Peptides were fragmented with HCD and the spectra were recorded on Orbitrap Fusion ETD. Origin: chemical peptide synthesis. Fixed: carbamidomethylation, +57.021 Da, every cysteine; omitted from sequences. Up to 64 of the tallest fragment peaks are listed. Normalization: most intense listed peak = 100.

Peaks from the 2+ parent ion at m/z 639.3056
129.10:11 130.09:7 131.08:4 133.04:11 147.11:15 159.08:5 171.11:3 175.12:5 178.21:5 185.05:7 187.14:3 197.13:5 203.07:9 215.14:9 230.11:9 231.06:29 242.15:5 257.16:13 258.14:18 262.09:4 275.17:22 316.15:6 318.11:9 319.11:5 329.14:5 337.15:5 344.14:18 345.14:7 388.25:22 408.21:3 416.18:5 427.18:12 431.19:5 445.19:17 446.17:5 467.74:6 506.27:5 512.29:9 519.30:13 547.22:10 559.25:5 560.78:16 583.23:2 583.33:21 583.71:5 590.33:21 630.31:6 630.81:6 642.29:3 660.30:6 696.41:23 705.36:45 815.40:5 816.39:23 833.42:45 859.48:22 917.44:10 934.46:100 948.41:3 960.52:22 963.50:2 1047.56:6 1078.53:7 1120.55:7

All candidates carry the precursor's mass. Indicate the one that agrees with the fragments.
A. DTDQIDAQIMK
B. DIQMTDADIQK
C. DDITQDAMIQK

Answer C: DDITQDAMIQK. Compare the matched b and y ions: 4 for A, 3 for B and 13 for C.

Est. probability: 99%
Ions assigned: 129.10 y1-H2O | 130.09 y1-NH3 | 147.11 y1 | 187.14 internal IT-CO | 197.13 internal IT-H2O | 203.07 a2 | 215.14 internal IT | 230.11 internal TQ | 231.06 b2 | 242.15 internal IQ | 257.16 y2-H2O | 258.14 y2-NH3 | 275.17 y2 | 316.15 a3 | 318.11 internal DAM | 344.14 b3 | 345.14 internal TQD | 388.25 y3 | 408.21 y7-H2O++ | 416.18 internal TQDA | 427.18 b4-H2O | 431.19 internal DAMI | 445.19 b4 | 446.17 internal QDAM | 467.74 y8++ | 519.30 y4 | 590.33 y5 | 630.31 precursor-H2O++ | 630.81 precursor-H2O++ isotope | 705.36 y6 | 815.40 y7-H2O | 816.39 y7-NH3 | 833.42 y7 | 917.44 y8-NH3 | 934.46 y8 | 1047.56 y9
Another precursor seems to contribute: SACTYLASHLR [z=2] - 159.08 b2 | 175.12 y1 | 319.11 b3 | 512.29 y4 | 583.33 y5 | 696.41 y6 | 859.48 y7 | 960.52 y8 | 1120.55 y9